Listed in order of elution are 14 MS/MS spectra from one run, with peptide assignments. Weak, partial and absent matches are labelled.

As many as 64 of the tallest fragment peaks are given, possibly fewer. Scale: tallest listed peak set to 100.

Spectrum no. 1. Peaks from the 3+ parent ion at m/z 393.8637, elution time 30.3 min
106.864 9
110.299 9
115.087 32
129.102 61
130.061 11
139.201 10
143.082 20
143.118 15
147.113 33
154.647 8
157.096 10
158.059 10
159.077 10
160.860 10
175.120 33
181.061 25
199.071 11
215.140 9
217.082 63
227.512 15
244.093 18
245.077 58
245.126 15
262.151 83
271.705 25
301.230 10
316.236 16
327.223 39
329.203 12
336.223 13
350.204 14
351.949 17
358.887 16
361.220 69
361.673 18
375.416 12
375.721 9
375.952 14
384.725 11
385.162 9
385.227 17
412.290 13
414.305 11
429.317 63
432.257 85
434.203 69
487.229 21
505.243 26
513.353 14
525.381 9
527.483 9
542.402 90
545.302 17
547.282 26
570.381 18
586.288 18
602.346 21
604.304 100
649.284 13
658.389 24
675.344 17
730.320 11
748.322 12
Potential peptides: {"KSW(+31.99)AAGDAVSR": "probable, 85%"}
Peak annotations: y1 +R = 175.120; y2 +S = 262.151; y3 +V = 361.220; y4 +A = 432.257; y5 +D = 547.282; y6 +G = 604.304; y7 +A = 675.344; b3 +KSW(+31.99) = 434.203; b4 +A = 505.243; b7 +AGD = 748.322; y2-NH3 = 245.126; y6-H2O = 586.288; b4-H2O = 487.229; b7-H2O = 730.320; int(AGD) = 244.093

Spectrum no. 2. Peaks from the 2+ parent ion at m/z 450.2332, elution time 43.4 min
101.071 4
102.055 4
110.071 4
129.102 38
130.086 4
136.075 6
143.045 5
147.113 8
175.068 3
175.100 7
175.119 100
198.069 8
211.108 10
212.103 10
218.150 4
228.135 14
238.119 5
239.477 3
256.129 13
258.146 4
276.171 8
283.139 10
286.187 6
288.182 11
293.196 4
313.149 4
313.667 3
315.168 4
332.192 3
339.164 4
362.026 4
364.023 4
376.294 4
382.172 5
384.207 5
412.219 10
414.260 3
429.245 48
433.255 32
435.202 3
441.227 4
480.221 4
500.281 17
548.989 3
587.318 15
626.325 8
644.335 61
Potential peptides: {"(+27.99)-NIGSAPNAK": "probable, 90%"}
Peak annotations: y1 +K = 147.113; y2 +A = 218.150; y3 +N = 332.192; y4 +P = 429.245; y5 +A = 500.281; y6 +S = 587.318; y7 +G = 644.335; b1 +(+27.99)-N = 143.045; b2 +I = 256.129; b3 +G = 313.149; y1-H2O = 129.102; y1-NH3 = 130.086; y3-NH3 = 315.168; y4-NH3 = 412.219; y7-H2O = 626.325; y7-H2O(2+) = 313.667; b2-H2O = 238.119; b4-H2O = 382.172; a2 = 228.135; precursor-H2O(2+) = 441.227; int(PN) = 212.103; int(IGS) = 258.146; int(APN) = 283.139

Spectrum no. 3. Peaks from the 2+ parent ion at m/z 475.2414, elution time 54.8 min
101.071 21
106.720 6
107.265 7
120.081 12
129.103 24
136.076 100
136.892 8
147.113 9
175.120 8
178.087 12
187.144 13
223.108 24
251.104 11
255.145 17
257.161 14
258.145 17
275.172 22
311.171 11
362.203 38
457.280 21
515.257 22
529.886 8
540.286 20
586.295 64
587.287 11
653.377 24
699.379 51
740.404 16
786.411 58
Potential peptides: {"YSIAS(+27.99)QPR": "probable, 85%"}
Peak annotations: y1 +R = 175.120; y4 +S(+27.99)QP = 515.257; y5 +A = 586.295; y6 +I = 699.379; y7 +S = 786.411; b2 +YS = 251.104; y2-NH3 = 255.145; a2 = 223.108; imm. Q = 101.071; imm. Y = 136.076

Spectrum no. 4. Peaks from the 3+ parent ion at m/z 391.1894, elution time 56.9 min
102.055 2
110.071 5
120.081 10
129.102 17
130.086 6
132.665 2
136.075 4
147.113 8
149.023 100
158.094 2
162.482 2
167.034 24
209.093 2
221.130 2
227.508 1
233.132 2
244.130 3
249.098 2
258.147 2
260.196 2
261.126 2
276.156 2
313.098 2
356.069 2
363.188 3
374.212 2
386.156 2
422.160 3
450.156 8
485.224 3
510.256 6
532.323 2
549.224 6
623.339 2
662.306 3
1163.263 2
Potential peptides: {"(+27.99)-M(+15.99)HHVLFSEK": "probable, 85%", "(+27.99)-MH(+15.99)HVLFSEK": "unlikely, 5%"}
Peak annotations for the first candidate: y1 +K = 147.113; y2 +E = 276.156; y3 +S = 363.188; y4 +F = 510.256; y5 +L = 623.339; b2 +(+27.99)-M(+15.99)H = 313.098; b3 +H = 450.156; b4 +V = 549.224; b5 +L = 662.306; y1-H2O = 129.102; y1-NH3 = 130.086; y2-H2O = 258.147; b2-CH4SO = 249.098; b3-CH4SO = 386.156; b4-CH4SO = 485.224; a3 = 422.160; imm. E = 102.055; imm. H = 110.071; imm. F = 120.081

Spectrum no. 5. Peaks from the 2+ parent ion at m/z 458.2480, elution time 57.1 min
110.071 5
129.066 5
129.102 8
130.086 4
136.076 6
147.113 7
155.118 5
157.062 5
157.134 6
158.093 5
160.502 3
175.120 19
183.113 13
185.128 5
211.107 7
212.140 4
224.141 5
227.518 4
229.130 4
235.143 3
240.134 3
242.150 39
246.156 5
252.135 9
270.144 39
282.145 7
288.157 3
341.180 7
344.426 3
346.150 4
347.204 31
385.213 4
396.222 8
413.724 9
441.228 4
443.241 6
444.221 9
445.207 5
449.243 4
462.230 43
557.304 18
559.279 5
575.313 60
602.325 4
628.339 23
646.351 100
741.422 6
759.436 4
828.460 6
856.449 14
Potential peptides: {"SS(-18.01)LALDTAR": "likely, 70%", "S(-18.01)SLALDTAR": "unlikely, 15%"}
Peak annotations for the first candidate: y1 +R = 175.120; y2 +A = 246.156; y3 +T = 347.204; y4 +D = 462.230; y5 +L = 575.313; y5(2+) = 288.157; y6 +A = 646.351; y7 +L = 759.436; y8 +S(-18.01) = 828.460; b2 +SS(-18.01) = 157.062; b3 +L = 270.144; b4 +A = 341.180; y1-NH3 = 158.093; y2-NH3 = 229.130; y4-H2O = 444.221; y4-NH3 = 445.207; y5-H2O = 557.304; y6-H2O = 628.339; y7-H2O = 741.422; b3-H2O = 252.135; a2 = 129.066; a3 = 242.150; precursor-H2O(2+) = 449.243; int(S(-18.01)L-CO) = 155.118; int(LA-CO) = 157.134; int(S(-18.01)L) = 183.113; int(LA) = 185.128

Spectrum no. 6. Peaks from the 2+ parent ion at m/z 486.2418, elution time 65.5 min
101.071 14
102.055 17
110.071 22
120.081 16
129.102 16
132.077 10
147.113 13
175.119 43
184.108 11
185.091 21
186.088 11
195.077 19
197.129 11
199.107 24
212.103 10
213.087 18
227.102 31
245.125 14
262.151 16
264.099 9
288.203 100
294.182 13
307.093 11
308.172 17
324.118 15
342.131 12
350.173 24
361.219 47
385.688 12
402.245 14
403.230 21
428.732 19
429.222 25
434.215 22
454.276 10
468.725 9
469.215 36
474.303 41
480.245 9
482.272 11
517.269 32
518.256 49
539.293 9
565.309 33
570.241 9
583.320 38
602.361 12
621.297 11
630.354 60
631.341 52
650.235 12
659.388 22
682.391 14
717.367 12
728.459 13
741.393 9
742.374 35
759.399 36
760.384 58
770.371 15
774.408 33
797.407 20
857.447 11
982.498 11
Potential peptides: {"N(+0.98)PEIDNLR": "possible, 55%", "NPEIDN(+0.98)LR": "possible, 40%"}
Peak annotations for the first candidate: y1 +R = 175.119; y2 +L = 288.203; y3 +N = 402.245; y4 +D = 517.269; y5 +I = 630.354; y6 +E = 759.399; y7(2+) +P = 428.732; b2 +N(+0.98)P = 213.087; b3 +E = 342.131; b5 +ID = 570.241; y6-H2O = 741.393; y6-NH3 = 742.374; b2-H2O = 195.077; b3-H2O = 324.118; a2 = 185.091; imm. E = 102.055

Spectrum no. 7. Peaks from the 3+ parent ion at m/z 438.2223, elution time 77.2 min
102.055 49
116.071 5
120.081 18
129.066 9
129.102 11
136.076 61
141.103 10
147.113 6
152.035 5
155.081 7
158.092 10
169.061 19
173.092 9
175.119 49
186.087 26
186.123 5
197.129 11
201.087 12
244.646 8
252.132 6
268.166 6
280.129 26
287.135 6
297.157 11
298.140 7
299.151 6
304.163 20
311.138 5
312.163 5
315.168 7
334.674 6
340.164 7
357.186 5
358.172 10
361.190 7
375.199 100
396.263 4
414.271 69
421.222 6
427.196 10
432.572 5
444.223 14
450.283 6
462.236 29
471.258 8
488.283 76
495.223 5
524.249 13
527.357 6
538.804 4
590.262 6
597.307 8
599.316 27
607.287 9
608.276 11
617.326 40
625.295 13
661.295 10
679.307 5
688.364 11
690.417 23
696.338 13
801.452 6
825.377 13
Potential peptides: {"(+57.02)-EKFYAELAER": "possible, 45%", "EK(+57.02)FYAELAER": "unlikely, 20%", "E(+57.02)KFYAELAER": "unlikely, 10%"}
Peak annotations for the first candidate: y1 +R = 175.119; y2 +E = 304.163; y3 +A = 375.199; y4 +L = 488.283; y4(2+) = 244.646; y5 +E = 617.326; y6 +A = 688.364; b2 +(+57.02)-EK = 315.168; b3 +F = 462.236; b4 +Y = 625.295; b5 +A = 696.338; b6 +E = 825.377; y1-NH3 = 158.092; y2-NH3 = 287.135; y3-H2O = 357.186; y3-NH3 = 358.172; y4-NH3 = 471.258; y5-H2O = 599.316; b2-H2O = 297.157; b2-NH3 = 298.140; b3-H2O = 444.223; b4-H2O = 607.287; b4-NH3 = 608.276; b5-NH3 = 679.307; b5-NH3(2+) = 340.164; a4 = 597.307; int(AE-CO) = 173.092; int(AE) = 201.087; int(FY) = 311.138; imm. E = 102.055; imm. F = 120.081; imm. Y = 136.076

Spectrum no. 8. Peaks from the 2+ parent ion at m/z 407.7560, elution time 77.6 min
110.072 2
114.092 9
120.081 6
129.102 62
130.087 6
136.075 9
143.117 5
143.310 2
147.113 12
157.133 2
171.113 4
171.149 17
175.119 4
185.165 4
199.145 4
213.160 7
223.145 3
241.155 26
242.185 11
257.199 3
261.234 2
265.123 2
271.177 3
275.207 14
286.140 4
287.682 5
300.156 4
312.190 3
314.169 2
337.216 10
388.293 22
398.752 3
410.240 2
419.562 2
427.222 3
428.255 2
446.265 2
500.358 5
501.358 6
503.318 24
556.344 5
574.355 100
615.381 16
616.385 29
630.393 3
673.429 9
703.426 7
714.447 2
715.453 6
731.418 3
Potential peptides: {"(+27.99)-IVADLKK": "likely, 75%"}
Peak annotations: y1 +K = 147.113; y2 +K = 275.207; y3 +L = 388.293; y4 +D = 503.318; y5 +A = 574.355; y5(2+) = 287.682; y6 +V = 673.429; y6(2+) = 337.216; b2 +(+27.99)-IV = 241.155; b3 +A = 312.190; b4 +D = 427.222; y1-H2O = 129.102; y1-NH3 = 130.087; y2-H2O = 257.199; y5-H2O = 556.344; b2-H2O = 223.145; a1 = 114.092; a2 = 213.160; precursor-H2O(2+) = 398.752; int(VA-CO) = 143.117; int(VA) = 171.113; int(LK) = 242.185; int(VAD) = 286.140; int(ADL) = 300.156

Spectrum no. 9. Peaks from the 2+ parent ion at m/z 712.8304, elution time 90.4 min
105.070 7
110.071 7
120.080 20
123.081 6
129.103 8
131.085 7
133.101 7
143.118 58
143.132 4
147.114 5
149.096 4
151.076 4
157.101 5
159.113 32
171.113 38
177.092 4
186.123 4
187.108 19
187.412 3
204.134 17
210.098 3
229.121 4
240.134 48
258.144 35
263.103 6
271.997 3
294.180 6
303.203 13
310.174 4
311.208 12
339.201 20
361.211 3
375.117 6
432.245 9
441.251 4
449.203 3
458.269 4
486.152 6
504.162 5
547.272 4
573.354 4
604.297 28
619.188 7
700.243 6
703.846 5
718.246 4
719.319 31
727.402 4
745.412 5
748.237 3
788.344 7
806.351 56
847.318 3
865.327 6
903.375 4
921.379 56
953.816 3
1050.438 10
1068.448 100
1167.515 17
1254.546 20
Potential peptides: {"GISVFDSN(+0.98)GDEVGK": "confident, 99%"}
Peak annotations: y1 +K = 147.114; y2 +G = 204.134; y3 +V = 303.203; y4 +E = 432.245; y5 +D = 547.272; y6 +G = 604.297; y7 +N(+0.98) = 719.319; y8 +S = 806.351; y9 +D = 921.379; y10 +F = 1068.448; y11 +V = 1167.515; y12 +S = 1254.546; b2 +GI = 171.113; b3 +S = 258.144; y1-H2O = 129.103; y2-H2O = 186.123; y2-NH3 = 187.108; y8-H2O = 788.344; y9-H2O = 903.375; y10-H2O = 1050.438; b3-H2O = 240.134; b4-H2O = 339.201; a2 = 143.118; int(FD) = 263.103; int(DSN(+0.98)G) = 375.117; int(SVFD) = 449.203; imm. F = 120.080

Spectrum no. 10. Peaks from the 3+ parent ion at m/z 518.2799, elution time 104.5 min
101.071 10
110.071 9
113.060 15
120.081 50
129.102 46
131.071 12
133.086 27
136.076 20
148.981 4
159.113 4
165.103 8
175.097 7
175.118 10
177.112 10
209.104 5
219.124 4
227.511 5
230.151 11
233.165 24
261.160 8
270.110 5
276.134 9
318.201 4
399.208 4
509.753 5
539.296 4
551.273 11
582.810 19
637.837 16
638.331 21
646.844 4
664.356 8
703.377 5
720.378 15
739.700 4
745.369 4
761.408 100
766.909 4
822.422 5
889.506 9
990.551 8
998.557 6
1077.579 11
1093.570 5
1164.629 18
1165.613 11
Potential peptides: {"IFQSSTKPLW(+3.99)WR": "possible, 45%", "IFQSSTKPLWW(+3.99)R": "possible, 45%"}
Peak annotations for the first candidate: y1 +R = 175.118; y3 +W(+3.99)W = 551.273; y4 +L = 664.356; y5 +P = 761.408; y6 +K = 889.506; y7 +T = 990.551; y8 +S = 1077.579; y8(2+) = 539.296; y9 +S = 1164.629; y9(2+) = 582.810; y10(2+) +Q = 646.844; y11(2+) +F = 720.378; b2 +IF = 261.160; y10-H2O(2+) = 637.837; y10-NH3(2+) = 638.331; a2 = 233.165; int(TK) = 230.151; int(FQ) = 276.134; imm. Q = 101.071; imm. F = 120.081

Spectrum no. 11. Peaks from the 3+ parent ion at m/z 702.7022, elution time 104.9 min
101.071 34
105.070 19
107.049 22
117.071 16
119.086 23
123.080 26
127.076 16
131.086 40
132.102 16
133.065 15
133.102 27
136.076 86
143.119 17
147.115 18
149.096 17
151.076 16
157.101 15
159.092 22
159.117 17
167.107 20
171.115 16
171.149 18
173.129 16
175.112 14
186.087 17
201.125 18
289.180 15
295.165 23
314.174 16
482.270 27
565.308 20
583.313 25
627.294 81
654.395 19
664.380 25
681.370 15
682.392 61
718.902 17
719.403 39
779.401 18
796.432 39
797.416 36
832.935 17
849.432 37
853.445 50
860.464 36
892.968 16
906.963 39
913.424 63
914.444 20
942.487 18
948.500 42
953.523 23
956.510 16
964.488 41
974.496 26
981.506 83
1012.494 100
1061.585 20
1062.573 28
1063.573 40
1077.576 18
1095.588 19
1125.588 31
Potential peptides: {"ERPVTVNGQIVSRPMM(+15.99)YL": "likely, 65%", "ERPVTVNGQIVSRPM(+15.99)MYL": "unlikely, 30%"}
Peak annotations for the first candidate: y1 +L = 132.102; y2 +Y = 295.165; y7 = 913.424; y8 +V = 1012.494; y9 +I = 1125.588; b4 = 482.270; b5 +T = 583.313; b6 +V = 682.392; b7 +N = 796.432; b8 +G = 853.445; b9 +Q = 981.506; b13(2+) = 718.902; b15(2+) +PM = 832.935; y7-CH4SO = 849.432; y8-CH4SO = 948.500; y9-CH4SO = 1061.585; b5-H2O = 565.308; b6-H2O = 664.380; b7-NH3 = 779.401; b9-NH3 = 964.488; b10-NH3 = 1077.576; a6 = 654.395; precursor-CH4SO(3+) = 681.370; int(VT-CO) = 173.129; int(GQ) = 186.087; int(VT) = 201.125; imm. Q = 101.071; imm. Y = 136.076

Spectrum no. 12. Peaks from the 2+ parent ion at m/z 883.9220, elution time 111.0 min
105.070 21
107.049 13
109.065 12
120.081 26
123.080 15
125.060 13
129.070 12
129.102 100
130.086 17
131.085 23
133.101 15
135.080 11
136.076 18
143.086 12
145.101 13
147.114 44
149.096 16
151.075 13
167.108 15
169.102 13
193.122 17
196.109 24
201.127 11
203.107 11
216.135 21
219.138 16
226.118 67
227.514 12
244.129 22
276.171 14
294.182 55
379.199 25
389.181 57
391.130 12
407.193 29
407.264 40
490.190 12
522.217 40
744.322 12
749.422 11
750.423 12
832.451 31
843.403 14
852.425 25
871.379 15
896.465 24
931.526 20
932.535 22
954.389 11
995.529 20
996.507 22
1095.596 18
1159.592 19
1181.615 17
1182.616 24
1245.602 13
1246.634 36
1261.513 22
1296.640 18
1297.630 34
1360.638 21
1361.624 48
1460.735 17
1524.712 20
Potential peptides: {"(+27.99)-SKYDSYVM(+15.99)ENVLFK": "probable, 90%"}
Peak annotations: y1 +K = 147.114; y2 +F = 294.182; y3 +L = 407.264; y6 +ENV = 749.422; y7 +M(+15.99) = 896.465; y8 +V = 995.529; y10 +SY = 1245.602; y11 +D = 1360.638; b2 +(+27.99)-SK = 244.129; b3 +Y = 407.193; b4 +D = 522.217; b7 +SYV = 871.379; b10 +M(+15.99)EN = 1261.513; y1-H2O = 129.102; y1-NH3 = 130.086; y2-H2O = 276.171; y8-CH4SO = 931.526; y10-CH4SO = 1181.615; y11-CH4SO = 1296.640; b2-H2O = 226.118; b3-H2O = 389.181; a2 = 216.135; a3 = 379.199; int(M(+15.99)EN) = 391.130; imm. F = 120.081; imm. Y = 136.076; y8-CH4SO isotope = 932.535; y10-CH4SO isotope = 1182.616

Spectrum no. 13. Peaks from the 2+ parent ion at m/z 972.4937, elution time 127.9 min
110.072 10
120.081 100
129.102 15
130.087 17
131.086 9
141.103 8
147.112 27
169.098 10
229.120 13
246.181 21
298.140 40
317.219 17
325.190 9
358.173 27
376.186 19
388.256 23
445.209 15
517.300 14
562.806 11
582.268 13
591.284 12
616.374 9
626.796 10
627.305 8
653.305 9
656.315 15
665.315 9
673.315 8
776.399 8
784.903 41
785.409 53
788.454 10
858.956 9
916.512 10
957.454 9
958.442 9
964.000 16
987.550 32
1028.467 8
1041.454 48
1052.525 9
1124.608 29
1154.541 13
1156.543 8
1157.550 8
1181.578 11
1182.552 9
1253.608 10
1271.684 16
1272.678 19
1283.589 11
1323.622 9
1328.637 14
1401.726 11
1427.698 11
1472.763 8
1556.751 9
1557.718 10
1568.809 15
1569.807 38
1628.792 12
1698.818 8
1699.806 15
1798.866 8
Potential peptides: {"(+27.99)-ISFPAEFHAQTAVEAAVK": "likely, 75%", "IS(+27.99)FPAEFHAQTAVEAAVK": "unlikely, 10%"}
Peak annotations for the first candidate: y1 +K = 147.112; y2 +V = 246.181; y3 +A = 317.219; y4 +A = 388.256; y5 +E = 517.300; y6 +V = 616.374; y8 +TA = 788.454; y9 +Q = 916.512; y10 +A = 987.550; y11 +H = 1124.608; y11(2+) = 562.806; y12 +F = 1271.684; y15 +PAE = 1568.809; y15(2+) = 784.903; b2 +(+27.99)-IS = 229.120; b3 +F = 376.186; b6 +PAE = 673.315; b8 +FH = 957.454; b9 +A = 1028.467; b10 +Q = 1156.543; b12 +TA = 1328.637; b13 +V = 1427.698; b14 +E = 1556.751; b16 +AA = 1698.818; y1-H2O = 129.102; y1-NH3 = 130.087; y15-NH3(2+) = 776.399; b3-H2O = 358.173; b12-NH3(2+) = 656.315; precursor-NH3(2+) = 964.000; int(PA-CO) = 141.103; int(PA) = 169.098; int(PAE) = 298.140; int(FPAE) = 445.209; int(PAEFH) = 582.268; int(PAEFHA) = 653.305; imm. H = 110.072; imm. F = 120.081; y15(2+) isotope = 785.409; b10 isotope = 1157.550; y12 isotope = 1272.678

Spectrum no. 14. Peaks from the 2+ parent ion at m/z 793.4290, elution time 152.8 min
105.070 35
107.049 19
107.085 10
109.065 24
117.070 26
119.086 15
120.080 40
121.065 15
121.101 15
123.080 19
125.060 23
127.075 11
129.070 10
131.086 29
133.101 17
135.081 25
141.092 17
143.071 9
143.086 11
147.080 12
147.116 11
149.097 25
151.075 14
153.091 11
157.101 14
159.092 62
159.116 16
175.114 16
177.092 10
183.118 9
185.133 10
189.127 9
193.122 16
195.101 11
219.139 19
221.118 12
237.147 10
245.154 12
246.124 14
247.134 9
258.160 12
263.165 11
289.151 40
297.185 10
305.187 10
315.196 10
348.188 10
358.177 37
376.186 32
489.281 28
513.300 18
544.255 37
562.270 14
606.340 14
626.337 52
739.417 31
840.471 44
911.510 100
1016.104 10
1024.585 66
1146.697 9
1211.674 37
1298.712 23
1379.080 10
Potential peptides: {"(+27.99)-IFSWLATIHGGSIR": "probable, 90%"}
Peak annotations: y5 = 489.281; y6 +H = 626.337; y7 +I = 739.417; y8 +T = 840.471; y9 +A = 911.510; y10 +L = 1024.585; b2 +(+27.99)-IF = 289.151; b3 +S = 376.186; b4 +W = 562.270; b3-H2O = 358.177; b4-H2O = 544.255; a3 = 348.188; imm. F = 120.080; imm. W = 159.092

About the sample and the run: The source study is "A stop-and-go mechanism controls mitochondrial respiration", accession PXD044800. Organism of origin: Saccharomyces cerevisiae. Conditions of this sample: material: mitochondria. The sample was digested using trypsin. Spectra were acquired on Orbitrap Exploris 480.